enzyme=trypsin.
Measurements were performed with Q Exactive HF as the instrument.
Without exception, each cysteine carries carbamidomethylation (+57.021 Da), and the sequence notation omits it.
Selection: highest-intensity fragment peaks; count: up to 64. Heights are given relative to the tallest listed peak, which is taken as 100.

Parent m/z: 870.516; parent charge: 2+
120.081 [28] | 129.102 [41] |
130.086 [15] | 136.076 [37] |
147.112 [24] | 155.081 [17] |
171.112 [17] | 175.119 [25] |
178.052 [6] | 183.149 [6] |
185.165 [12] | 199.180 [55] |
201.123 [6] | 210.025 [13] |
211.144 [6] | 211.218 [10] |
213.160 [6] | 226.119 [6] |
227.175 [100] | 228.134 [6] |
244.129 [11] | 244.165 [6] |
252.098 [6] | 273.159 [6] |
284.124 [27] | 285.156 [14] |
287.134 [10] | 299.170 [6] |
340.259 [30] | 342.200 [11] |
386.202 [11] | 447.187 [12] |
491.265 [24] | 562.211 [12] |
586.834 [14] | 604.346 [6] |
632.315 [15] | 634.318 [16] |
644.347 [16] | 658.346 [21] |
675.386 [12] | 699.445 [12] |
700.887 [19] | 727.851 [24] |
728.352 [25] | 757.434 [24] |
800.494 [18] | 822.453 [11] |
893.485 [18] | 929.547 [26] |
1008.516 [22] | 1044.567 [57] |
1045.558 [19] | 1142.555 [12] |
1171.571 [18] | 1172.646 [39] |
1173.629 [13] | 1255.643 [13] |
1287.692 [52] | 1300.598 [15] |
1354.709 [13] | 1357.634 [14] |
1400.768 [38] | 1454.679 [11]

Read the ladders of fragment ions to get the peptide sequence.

Precursor m/z 870.516, charge 2+, neutral mass 1739.017 Da.

Reading from the C-terminal end, the y series starts at water plus a proton (19.018):
y1 175.119: +156.101 = R
y? 699.445: +524.326 = unidentified residues
y? 800.494: +101.049 = T
y? 929.547: +129.053 = E
y? 1044.567: +115.020 = D
y? 1172.646: +128.079 = K
y? 1287.692: +115.046 = D
y? 1400.768: +113.076 = L/I
Last y ion to MH+: 339.26 = unidentified residues

Starting from a proton (1.007), the b series reads from the N-terminus:
b2 227.175: +226.168 = tentatively L/I + L/I
b3 340.259: +113.084 = L/I

What the steps support is [226.168]LLDKDET[524.326]R; they leave the rest open. Each L may be isoleucine.

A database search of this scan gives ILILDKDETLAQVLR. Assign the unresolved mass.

226.168: IL, 226.168 by calculation
524.326: LAQVL, 524.332 by calculation
Peptide mass: 1739.019 Da (calculated).

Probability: 99%
Assignments: 175.119 -> y1 | 699.445 -> y6 | 800.494 -> y7 | 929.547 -> y8 | 1044.567 -> y9 | 1172.646 -> y10 | 586.834 -> y10++ | 1287.692 -> y11 | 644.347 -> y11++ | 1400.768 -> y12 | 700.887 -> y12++ | 757.434 -> y13++ | 227.175 -> b2 | 340.259 -> b3 | 604.346 -> b11-H2O++ | 199.180 -> a2 | 185.165 -> int VL-CO | 213.160 -> int VL | 228.134 -> int QV | 244.129 -> int DK | 299.170 -> int AQV | 342.200 -> int ILD